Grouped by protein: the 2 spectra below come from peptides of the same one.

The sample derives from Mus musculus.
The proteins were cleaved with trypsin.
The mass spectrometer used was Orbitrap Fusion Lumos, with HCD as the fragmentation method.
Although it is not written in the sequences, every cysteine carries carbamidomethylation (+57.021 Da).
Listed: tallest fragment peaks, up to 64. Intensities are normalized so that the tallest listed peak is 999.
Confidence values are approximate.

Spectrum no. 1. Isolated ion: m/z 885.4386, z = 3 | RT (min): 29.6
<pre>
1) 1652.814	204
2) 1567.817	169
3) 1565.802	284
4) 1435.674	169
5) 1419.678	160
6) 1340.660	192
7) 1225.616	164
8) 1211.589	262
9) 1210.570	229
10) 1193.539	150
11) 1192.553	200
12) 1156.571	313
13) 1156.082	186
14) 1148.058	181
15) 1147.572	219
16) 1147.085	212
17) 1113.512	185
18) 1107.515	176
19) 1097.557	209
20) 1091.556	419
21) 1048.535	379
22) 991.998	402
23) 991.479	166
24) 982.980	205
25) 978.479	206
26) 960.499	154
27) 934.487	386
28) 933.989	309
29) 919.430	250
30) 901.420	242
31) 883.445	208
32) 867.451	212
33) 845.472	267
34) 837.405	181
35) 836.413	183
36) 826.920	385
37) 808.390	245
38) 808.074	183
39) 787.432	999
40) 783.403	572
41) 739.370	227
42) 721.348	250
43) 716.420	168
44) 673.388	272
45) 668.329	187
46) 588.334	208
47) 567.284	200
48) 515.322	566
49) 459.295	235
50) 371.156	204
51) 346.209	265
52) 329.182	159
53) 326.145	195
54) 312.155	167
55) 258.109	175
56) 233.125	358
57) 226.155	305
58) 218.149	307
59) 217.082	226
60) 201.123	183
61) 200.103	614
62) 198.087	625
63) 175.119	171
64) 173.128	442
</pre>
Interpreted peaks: 218.15 y2 +AK | 346.21 y3 +Q | 459.30 y4 +L | 588.33 y5 +E | 716.42 y6 +K | 845.47 y7 +E | 960.50 y8 +D | 1097.56 y9 +H | 1225.62 y10 +Q | 1340.66 y11 +N[+0.9840] | 1565.80 y13 +PK | 783.40 y13(2+) | 1652.81 y14 +S | 826.92 y14(2+) | 883.45 y15(2+) +I | 933.99 y16(2+) +T | 991.48 y17(2+) +D | 1091.56 y19(2+) +SL | 1156.08 y20(2+) +E | 201.12 y2-NH3 | 329.18 y3-NH3 | 982.98 y17-NH3(2+) | 1147.09 y20-H2O(2+) | 1147.57 y20-NH3(2+) | 1211.59 y21-NH3(2+) | 198.09 b3-H2O | 326.15 b4-H2O | 1210.57 b22-NH3(2+) | 200.10 internal AQ | 217.08 internal ES | 226.16 internal PK | 258.11 internal QE | 934.49 y16(2+) M+1
First choice: GSAQESLDTISPKN[+0.9840]QHDEKELQAK
Confidence: fairly confident, 95%
Close rivals: n/a

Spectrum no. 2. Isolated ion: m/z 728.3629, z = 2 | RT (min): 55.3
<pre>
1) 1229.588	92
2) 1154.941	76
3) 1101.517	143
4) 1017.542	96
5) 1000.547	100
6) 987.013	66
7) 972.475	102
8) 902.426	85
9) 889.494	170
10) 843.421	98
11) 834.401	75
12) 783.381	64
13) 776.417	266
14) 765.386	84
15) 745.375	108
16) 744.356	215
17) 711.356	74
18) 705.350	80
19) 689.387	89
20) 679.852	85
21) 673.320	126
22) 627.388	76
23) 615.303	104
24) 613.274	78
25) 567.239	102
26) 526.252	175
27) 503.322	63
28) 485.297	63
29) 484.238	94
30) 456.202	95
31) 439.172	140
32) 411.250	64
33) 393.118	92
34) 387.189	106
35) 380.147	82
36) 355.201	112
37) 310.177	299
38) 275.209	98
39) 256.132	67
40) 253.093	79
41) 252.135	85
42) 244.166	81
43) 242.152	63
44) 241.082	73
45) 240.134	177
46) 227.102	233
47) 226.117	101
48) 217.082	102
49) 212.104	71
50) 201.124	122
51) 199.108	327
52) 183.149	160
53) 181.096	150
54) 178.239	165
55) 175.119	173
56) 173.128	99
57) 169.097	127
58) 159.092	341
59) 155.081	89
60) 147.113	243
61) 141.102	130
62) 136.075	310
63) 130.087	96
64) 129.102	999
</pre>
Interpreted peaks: 147.11 y1 +K | 310.18 y2 +Y | 526.25 y4 +SE | 673.32 y5 +F | 744.36 y6 +A | 843.42 y7 +V | 972.48 y8 +E | 1101.52 y9 +E | 1229.59 y10 +K | 615.30 y10(2+) | 227.10 b2 +PE | 355.20 b3 +K | 484.24 b4 +E | 613.27 b5 +E | 783.38 b7 +VA | 129.10 y1-H2O | 130.09 y1-NH3 | 765.39 b7-H2O | 199.11 a2 | 380.15 internal SEY | 387.19 internal EKE | 136.08 imm Y
First choice: PEKEEVAFSEYK
Confidence: fairly confident, 90%
Close rivals: n/a

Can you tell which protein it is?
Microtubule-associated protein 2 (Map2, P20357).